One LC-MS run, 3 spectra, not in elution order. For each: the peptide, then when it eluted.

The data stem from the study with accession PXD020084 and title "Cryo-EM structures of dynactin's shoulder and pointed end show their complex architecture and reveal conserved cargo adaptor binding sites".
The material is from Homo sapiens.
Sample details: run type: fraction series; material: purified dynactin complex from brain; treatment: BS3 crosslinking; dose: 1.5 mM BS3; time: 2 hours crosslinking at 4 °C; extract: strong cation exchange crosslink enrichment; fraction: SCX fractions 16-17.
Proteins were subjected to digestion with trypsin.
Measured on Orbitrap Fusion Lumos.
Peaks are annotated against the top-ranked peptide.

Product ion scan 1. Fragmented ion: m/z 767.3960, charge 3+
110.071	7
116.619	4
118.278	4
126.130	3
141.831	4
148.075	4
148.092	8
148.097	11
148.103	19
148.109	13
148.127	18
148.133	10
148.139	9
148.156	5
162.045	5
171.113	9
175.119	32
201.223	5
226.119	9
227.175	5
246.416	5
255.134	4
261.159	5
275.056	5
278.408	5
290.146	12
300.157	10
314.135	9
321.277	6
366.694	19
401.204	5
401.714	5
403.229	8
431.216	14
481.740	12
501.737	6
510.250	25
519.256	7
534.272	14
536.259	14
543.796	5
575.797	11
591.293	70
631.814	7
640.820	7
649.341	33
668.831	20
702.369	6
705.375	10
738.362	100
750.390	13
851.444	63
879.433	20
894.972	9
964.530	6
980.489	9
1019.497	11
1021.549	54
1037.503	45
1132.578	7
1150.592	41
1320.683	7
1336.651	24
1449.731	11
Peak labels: 175.12 [y(1) +R]; 290.15 [y(2) +D]; 403.23 [y(3) +L]; 534.27 [y(4) +M]; 591.29 [y(5) +G]; 738.36 [y(6) +F]; 851.44 [y(7) +L]; 964.53 [y(8) +L]; 1021.55 [y(9) +G]; 536.26 [b(5)]; 649.34 [b(6) +I]; 750.39 [b(7) +T]; 879.43 [b(8) +E]; 980.49 [b(9) +T]; 1037.50 [b(10) +G]; 519.26 [b(10) 2+]; 1150.59 [b(11) +L]; 575.80 [b(11) 2+]; 1336.65 [b(13) +EG]; 668.83 [b(13) 2+]; 1449.73 [b(14) +L]; 702.37 [y(13)-H2O 2+]; 366.69 [b(7)-H2O 2+]; 431.22 [b(8)-H2O 2+]; 481.74 [b(9)-H2O 2+]; 1019.50 [b(10)-H2O]; 510.25 [b(10)-H2O 2+]; 1132.58 [b(11)-H2O]; 171.11 [int. GL]; 227.18 [int. LL]; 261.16 [int. LF]; 300.16 [int. GLE]; 401.20 [int. ETGL]; 110.07 [imm(H)]
Call: HQGVNITETGLEGLLFGMLDR
Est. probability: 0.99
RT (min): 94.7

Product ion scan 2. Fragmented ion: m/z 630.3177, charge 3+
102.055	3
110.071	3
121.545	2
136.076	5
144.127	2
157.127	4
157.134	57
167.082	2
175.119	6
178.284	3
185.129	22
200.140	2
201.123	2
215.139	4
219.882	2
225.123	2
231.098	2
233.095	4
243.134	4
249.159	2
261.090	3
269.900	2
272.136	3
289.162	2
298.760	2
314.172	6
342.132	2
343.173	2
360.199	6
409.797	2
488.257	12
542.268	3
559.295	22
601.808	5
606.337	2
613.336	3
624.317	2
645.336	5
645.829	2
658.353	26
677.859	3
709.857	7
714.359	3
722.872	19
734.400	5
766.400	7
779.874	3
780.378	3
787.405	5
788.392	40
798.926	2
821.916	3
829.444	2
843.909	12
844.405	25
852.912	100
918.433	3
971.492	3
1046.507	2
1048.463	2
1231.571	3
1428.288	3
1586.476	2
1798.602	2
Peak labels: 175.12 [y(1) +R]; 289.16 [y(2) +N]; 360.20 [y(3) +A]; 488.26 [y(4) +Q]; 559.30 [y(5) +A]; 787.41 [y(7) +EV]; 1046.51 [y(9) +QM]; 601.81 [y(10) 2+ +R]; 722.87 [y(12) 2+ +EL]; 788.39 [y(13) 2+ +M]; 852.91 [y(14) 2+ +E]; 185.13 [b(2) +AI]; 314.17 [b(3) +E]; 971.49 [b(8)]; 1231.57 [b(10) +ME]; 272.14 [y(2)-NH3]; 343.17 [y(3)-NH3]; 542.27 [y(5)-NH3]; 714.36 [y(12)-NH3 2+]; 779.87 [y(13)-NH3 2+]; 843.91 [y(14)-H2O 2+]; 844.41 [y(14)-NH3 2+]; 157.13 [a(2)]; 624.32 [precursor-H2O 3+]; 215.14 [int. IE-CO]; 225.12 [int. IE-H2O]; 233.10 [int. EM-CO]; 243.13 [int. IE]; 261.09 [int. EM]; 102.06 [imm(E)]; 780.38 [y(13)-NH3 2+ iso1]
Call: AIEMELRQMEVAQANR
Est. probability: 0.99
RT (min): 52.8

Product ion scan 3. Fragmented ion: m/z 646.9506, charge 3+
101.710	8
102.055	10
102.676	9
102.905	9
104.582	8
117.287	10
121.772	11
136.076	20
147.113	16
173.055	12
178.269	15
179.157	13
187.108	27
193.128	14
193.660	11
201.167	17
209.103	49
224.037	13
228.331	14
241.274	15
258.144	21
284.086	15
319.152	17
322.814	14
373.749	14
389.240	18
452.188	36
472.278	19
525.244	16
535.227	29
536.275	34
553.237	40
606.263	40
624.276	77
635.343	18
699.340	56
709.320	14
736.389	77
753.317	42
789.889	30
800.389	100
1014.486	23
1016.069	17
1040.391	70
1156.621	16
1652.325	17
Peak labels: 147.11 [y(1) +K]; 389.24 [y(3) +LE]; 536.28 [y(4) +M[+15.9949]]; 699.34 [y(5) +Y]; 800.39 [y(6) +T]; 1014.49 [y(8) +DV]; 209.10 [b(2) +HA]; 452.19 [b(4) +QD]; 553.24 [b(5) +T]; 624.28 [b(6) +A]; 753.32 [b(7) +E]; 1040.39 [b(10) +GDD]; 258.14 [y(2)-H2O]; 472.28 [y(4)-CH4SO]; 635.34 [y(5)-CH4SO]; 736.39 [y(6)-CH4SO]; 319.15 [b(3)-H2O]; 535.23 [b(5)-H2O]; 606.26 [b(6)-H2O]; 525.24 [a(5)]; 173.06 [int. GD]; 102.06 [imm(E)]; 136.08 [imm(Y)]
Call: HAQDTAEGDDVTYM[+15.9949]LEK
Est. probability: 0.99
RT (min): 39.3